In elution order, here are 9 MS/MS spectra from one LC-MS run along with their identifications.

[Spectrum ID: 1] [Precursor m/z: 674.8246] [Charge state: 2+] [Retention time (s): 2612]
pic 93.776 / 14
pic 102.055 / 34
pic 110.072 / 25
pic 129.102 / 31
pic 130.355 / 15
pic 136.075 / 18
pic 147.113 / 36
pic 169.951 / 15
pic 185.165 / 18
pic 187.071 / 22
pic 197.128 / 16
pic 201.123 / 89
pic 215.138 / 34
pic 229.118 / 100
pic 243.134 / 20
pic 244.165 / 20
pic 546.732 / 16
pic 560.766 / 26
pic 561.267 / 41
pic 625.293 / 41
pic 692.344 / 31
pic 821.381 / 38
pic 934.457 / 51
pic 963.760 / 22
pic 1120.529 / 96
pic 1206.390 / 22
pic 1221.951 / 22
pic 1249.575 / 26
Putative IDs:
1. VEGELEEMERK (confidence 99%)
Monoisotopic mass: 1347.6340 Da; Error: +0.5 ppm; Cleavages seen: 6 of 10; Protein's organism: Mus musculus
Assigned peaks:
  102.055 Imm-E
  129.102 y1-H2O
  147.113 y1
  187.071 int. EG
  201.123 a2
  215.138 int. EL-CO
  229.118 b2
  243.134 int. EL
  560.766 y9 2+
  625.293 y10 2+
  692.344 y5
  821.381 y6
  934.457 y7
  1120.529 y9
  1249.575 y10

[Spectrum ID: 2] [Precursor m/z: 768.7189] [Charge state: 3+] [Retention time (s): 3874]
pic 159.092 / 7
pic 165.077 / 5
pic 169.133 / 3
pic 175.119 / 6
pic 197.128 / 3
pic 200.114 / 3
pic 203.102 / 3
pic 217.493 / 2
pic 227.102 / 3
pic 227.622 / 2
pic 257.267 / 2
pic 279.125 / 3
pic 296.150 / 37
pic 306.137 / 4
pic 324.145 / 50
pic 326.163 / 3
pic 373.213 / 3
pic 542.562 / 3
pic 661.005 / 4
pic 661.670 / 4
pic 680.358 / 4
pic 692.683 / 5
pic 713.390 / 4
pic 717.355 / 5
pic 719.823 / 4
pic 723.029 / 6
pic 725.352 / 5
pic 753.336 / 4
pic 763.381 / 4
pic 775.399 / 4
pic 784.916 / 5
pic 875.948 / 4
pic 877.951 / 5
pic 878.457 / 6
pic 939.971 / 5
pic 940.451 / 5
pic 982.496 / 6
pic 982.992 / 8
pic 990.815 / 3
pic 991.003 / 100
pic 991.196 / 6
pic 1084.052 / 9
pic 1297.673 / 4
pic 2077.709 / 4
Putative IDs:
1. HWPEWGSHAQTSQIQSIRR (confidence 90%)
Monoisotopic mass: 2303.1308 Da; Error: +1.8 ppm; Cleavages seen: 5 of 18
Assigned peaks:
  159.092 Imm-W
  175.119 y1
  227.102 int. PE
  296.150 a2
  306.137 b2-H2O
  324.145 b2
  661.005 y17 3+
  723.029 y18 3+
  784.916 y14 2+
  877.951 y15 2+
  878.457 y15 2+ 13C
  982.496 y17-NH3 2+
  982.992 y17-NH3 2+ 13C
  991.003 y17 2+
  1084.052 y18 2+

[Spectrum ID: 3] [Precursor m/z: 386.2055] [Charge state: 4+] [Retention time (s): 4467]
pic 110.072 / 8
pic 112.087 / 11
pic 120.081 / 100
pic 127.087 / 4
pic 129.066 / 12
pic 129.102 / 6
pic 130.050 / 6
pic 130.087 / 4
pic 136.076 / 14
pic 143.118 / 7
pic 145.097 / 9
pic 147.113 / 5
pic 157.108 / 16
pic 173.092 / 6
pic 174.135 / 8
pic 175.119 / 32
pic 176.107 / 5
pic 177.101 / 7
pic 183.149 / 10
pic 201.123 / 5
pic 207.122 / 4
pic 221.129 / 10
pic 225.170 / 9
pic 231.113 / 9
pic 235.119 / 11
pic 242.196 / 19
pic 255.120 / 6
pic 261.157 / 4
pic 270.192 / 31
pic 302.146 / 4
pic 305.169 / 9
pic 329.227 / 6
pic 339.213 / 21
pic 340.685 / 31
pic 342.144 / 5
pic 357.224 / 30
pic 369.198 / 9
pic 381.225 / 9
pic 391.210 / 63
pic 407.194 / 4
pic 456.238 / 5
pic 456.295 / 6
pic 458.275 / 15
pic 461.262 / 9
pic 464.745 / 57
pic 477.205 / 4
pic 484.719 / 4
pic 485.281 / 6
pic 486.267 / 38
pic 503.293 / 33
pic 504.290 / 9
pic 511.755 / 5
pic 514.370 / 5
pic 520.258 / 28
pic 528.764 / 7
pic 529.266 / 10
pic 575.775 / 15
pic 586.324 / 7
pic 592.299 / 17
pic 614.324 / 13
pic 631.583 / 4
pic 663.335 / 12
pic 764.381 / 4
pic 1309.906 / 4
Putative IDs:
1. RISEQFTAMFRR (confidence 99%)
Monoisotopic mass: 1540.7933 Da; Error: -0.2 ppm; Cleavages seen: 8 of 11
Assigned peaks:
  112.087 Imm-R-NH3
  120.081 Imm-F
  127.087 b2-NH3 2+
  145.097 int. TA-CO
  157.108 y1-H2O
  173.092 int. TA
  175.119 y1
  201.123 int. IS
  242.196 a2
  270.192 b2
  305.169 y4 2+
  329.227 a3
  339.213 b3-H2O
  340.685 y5 2+
  357.224 b3
  391.210 y6 2+
  458.275 a4
  461.262 y3-NH3
  464.745 y7 2+
  486.267 b4
  520.258 y8-NH3 2+
  592.299 y4-NH3
  614.324 b5
  663.335 y5-NH3
  764.381 y6-NH3

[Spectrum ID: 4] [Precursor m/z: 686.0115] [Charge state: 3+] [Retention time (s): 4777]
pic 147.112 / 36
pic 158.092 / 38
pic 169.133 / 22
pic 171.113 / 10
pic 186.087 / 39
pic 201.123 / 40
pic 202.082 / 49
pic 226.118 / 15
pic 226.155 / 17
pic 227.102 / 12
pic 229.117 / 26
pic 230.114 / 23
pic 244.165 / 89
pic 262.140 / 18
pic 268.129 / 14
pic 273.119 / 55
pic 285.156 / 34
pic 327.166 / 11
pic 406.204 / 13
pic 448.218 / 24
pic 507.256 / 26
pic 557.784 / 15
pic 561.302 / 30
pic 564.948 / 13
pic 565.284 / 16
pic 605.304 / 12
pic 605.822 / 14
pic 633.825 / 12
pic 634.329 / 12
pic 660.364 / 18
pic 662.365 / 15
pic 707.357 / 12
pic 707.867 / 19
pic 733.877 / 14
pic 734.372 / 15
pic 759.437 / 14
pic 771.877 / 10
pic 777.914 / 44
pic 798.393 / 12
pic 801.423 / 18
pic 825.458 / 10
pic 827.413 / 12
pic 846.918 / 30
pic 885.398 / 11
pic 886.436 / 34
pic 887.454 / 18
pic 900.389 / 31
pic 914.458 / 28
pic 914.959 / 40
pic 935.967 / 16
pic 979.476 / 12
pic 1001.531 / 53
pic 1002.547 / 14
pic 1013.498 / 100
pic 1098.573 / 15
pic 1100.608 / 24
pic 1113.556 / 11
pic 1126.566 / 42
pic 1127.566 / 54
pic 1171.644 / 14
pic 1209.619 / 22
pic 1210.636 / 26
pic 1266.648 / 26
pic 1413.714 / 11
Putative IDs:
1. NAVTQEFGPVPDTARYYK (confidence 99%)
Monoisotopic mass: 2055.0062 Da; Error: +3.2 ppm; Cleavages seen: 9 of 17; Protein's organism: Mus musculus
Assigned peaks:
  147.112 y1
  158.092 a2
  186.087 b2
  268.129 b3-NH3
  285.156 b3
  507.256 y8 2+
  633.825 y11 2+
  634.329 y11 2+ 13C
  707.357 y12 2+
  771.877 y13 2+
  801.423 y6
  886.436 y15 2+
  935.967 y16 2+
  1013.498 y8
  1209.619 y10
  1266.648 y11
  1413.714 y12
Another precursor seems to contribute: SNAVNQVVLWDK/2 at m/z 686.86, with b2 202.082, y2 262.140, b3 273.119, y3 448.218, y4 561.302, y6 759.437, y9 1100.608, y10 1171.644

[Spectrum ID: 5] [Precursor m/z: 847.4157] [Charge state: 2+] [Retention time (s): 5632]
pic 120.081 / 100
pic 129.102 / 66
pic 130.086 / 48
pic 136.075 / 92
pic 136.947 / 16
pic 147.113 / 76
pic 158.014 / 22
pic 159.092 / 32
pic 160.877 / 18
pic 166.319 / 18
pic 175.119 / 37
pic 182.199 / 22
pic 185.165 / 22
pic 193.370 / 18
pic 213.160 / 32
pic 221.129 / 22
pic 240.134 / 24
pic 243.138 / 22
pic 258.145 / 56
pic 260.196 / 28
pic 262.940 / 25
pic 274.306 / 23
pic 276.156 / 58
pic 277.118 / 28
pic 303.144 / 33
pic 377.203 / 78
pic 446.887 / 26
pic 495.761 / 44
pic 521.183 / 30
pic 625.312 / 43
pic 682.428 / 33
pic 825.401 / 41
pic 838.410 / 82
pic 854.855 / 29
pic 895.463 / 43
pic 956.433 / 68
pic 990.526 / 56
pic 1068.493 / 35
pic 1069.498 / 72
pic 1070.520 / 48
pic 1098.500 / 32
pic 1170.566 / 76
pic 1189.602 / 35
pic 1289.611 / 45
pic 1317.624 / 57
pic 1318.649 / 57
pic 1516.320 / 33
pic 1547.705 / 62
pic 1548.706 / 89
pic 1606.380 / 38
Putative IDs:
1. YRWTEYGLTFTEK (confidence 99%)
Monoisotopic mass: 1692.8148 Da; Error: +1.2 ppm; Cleavages seen: 6 of 12; Protein's organism: Mus musculus
Assigned peaks:
  120.081 Imm-F
  129.102 y1-H2O
  130.086 y1-NH3
  136.075 Imm-Y
  147.113 y1
  159.092 Imm-W
  258.145 y2-H2O
  276.156 y2
  303.144 b2-NH3
  377.203 y3
  625.312 y5
  838.410 precursor-H2O 2+
  956.433 b7
  1069.498 b8
  1070.520 y9-NH3
  1170.566 b9
  1317.624 b10
  1547.705 b12
  1548.706 b12 13C

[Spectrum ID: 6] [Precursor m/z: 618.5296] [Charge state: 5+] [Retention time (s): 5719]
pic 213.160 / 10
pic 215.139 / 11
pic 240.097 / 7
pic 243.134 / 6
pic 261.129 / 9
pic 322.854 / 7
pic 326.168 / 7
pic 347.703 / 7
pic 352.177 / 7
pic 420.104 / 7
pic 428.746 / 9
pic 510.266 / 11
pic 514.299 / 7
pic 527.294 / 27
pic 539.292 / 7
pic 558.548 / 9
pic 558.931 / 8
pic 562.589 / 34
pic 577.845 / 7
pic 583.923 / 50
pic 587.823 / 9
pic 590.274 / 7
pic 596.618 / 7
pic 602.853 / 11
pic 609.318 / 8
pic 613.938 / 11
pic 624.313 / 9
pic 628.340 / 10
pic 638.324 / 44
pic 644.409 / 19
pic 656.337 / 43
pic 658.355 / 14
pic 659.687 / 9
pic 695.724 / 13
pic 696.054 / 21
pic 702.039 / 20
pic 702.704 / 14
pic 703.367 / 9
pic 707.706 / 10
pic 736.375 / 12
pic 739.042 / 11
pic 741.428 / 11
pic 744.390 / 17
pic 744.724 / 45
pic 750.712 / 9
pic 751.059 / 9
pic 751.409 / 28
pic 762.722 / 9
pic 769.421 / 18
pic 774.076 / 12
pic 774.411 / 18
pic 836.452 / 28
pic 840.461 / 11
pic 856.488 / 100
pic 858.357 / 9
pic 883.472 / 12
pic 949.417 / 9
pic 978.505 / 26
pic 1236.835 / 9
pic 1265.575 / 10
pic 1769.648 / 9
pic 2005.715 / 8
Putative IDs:
1. ELREQLAQQQVHVEMDVAKPDLTAALR (confidence 90%)
Monoisotopic mass: 3087.6135 Da; Error: -0.6 ppm; Cleavages seen: 9 of 26; Protein's organism: Mus musculus
Assigned peaks:
  215.139 a2
  243.134 b2
  326.168 int. PDL
  428.746 y8 2+
  510.266 b4-H2O
  514.299 y5-NH3
  527.294 int. LREQ
  577.845 y11 2+
  628.340 a5
  638.324 b5-H2O
  644.409 y6
  656.337 b5
  707.706 y19 3+
  741.428 y7-H2O
  751.409 b6-H2O
  769.421 b6
  774.076 y21 3+
  774.411 y21 3+ 13C
  840.461 b7
  856.488 y8
  883.472 y16 2+

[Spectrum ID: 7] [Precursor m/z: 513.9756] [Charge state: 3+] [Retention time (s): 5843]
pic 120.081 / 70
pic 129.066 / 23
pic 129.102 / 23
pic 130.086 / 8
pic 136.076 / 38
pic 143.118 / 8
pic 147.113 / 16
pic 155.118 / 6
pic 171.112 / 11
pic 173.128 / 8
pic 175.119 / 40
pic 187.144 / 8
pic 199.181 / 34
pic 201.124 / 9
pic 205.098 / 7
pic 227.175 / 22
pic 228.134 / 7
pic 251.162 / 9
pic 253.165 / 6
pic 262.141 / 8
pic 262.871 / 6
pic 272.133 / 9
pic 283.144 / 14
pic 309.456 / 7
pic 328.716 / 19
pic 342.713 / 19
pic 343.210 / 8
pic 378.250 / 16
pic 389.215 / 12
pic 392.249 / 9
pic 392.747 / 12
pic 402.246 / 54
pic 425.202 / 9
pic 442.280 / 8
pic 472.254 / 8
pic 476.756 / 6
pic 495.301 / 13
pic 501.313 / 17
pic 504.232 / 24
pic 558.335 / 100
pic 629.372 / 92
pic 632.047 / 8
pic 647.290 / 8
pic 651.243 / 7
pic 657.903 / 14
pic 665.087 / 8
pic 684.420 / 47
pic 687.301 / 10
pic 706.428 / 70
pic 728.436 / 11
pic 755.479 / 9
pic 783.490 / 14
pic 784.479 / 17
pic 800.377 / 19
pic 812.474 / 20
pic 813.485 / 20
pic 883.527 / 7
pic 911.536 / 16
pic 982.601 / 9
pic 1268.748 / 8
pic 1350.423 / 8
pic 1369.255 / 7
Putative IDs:
1. GAPLRLGFVAGVINR (confidence 99%)
Monoisotopic mass: 1538.9045 Da; Error: +0.3 ppm; Cleavages seen: 9 of 14; Protein's organism: Mus musculus
Assigned peaks:
  120.081 Imm-F
  129.066 b2
  143.118 int. LG-CO
  171.112 int. LG
  175.119 y1
  205.098 int. GF
  228.134 int. IN
  251.162 y4 2+
  272.133 y2-NH3
  402.246 y3
  495.301 b5
  501.313 y4
  558.335 y5
  629.372 y6
  657.903 y12 2+
  684.420 int. PLRLGF
  706.428 y13 2+
  728.436 y7
  784.479 a8
  812.474 b8
  813.485 b8 13C
  911.536 b9

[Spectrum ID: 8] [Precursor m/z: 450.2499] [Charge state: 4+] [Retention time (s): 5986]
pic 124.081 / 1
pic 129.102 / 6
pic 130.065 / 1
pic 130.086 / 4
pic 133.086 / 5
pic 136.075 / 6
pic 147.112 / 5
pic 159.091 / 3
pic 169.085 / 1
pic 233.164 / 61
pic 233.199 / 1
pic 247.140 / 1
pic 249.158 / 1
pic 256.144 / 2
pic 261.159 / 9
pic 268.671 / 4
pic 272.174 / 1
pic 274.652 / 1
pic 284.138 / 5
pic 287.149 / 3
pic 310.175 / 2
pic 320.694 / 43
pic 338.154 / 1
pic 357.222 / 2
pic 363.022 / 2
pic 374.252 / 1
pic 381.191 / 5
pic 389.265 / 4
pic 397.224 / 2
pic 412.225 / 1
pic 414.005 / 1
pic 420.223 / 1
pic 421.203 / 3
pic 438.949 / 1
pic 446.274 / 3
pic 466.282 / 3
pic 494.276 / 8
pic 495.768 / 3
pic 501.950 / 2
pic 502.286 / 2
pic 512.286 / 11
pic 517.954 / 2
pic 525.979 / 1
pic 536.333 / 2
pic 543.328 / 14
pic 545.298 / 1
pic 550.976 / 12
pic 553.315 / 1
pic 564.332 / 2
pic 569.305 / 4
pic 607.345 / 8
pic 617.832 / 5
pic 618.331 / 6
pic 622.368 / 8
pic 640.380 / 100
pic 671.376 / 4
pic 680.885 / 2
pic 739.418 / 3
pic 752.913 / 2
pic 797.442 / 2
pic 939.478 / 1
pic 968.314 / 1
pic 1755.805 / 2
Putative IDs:
1. FFRIPFIRPADQYK (confidence 90%)
Monoisotopic mass: 1796.9726 Da; Error: -1.2 ppm; Cleavages seen: 8 of 13; Protein's organism: Mus musculus
Assigned peaks:
  129.102 y1-H2O
  130.086 y1-NH3
  136.075 Imm-Y
  147.112 y1
  310.175 y2
  412.225 y10 3+
  420.223 y3-H2O
  421.203 y3-NH3
  495.768 y8 2+
  501.950 y12 3+
  502.286 y12 3+ 13C
  536.333 a4
  550.976 y13 3+
  564.332 b4
  569.305 y9 2+
  617.832 y10 2+
  618.331 y10 2+ 13C
  680.885 b11 2+

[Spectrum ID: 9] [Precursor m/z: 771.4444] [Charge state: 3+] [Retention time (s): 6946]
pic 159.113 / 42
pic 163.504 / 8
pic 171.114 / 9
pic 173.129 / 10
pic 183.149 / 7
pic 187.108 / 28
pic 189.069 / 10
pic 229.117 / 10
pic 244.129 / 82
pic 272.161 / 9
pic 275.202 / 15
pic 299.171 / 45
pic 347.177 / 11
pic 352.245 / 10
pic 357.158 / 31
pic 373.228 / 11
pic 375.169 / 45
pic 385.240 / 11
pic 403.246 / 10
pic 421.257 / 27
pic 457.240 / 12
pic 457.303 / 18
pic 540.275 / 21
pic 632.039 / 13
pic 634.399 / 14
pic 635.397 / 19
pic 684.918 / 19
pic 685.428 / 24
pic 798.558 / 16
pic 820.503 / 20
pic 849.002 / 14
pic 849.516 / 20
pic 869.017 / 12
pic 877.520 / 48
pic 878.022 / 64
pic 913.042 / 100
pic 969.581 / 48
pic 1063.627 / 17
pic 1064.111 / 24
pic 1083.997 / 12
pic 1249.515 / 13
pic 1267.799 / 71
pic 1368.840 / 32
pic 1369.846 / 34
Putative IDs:
1. SVGMIAGGTGITPMLQVIRAVLK (confidence 90%)
Monoisotopic mass: 2311.3120 Da; Error: -0.3 ppm; Cleavages seen: 10 of 22; Protein's organism: Mus musculus
Assigned peaks:
  159.113 a2
  171.114 int. GI
  187.108 b2
  189.069 int. GM
  244.129 b3
  272.161 int. TGI
  299.171 int. IAGG
  347.177 a4
  357.158 b4-H2O
  375.169 b4
  634.399 y11 2+
  684.918 y12 2+
  798.558 y7
  820.503 y15 2+
  849.002 y16 2+
  869.017 y17-NH3 2+
  877.520 y17 2+
  878.022 y17 2+ 13C
  913.042 y18 2+
  969.581 y19 2+
  1063.627 y21 2+
  1267.799 y11
  1368.840 y12
  1369.846 y12 13C

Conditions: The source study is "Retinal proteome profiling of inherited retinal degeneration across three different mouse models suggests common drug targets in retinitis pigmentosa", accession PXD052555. Derived from Mus musculus. Frozen retinas ground in liquid nitrogen, lysed in SDC buffer, reduced with TCEP, alkylated with chloroacetamide, digested with Lys-C and trypsin, desalted on C18; label-free DDA LC-MS/MS on Q Exactive, MaxQuant/MaxLFQ quantification. The sample: material: retina; genotype: Pde6b rd10 homozygous; health: retinitis pigmentosa model; time: postnatal day 38; setting: dark rearing to postnatal day 28, then cyclic light rearing for 9 days; sex: male. Protein digestion was performed with trypsin. Note that the data were acquired on Q Exactive with HCD fragmentation.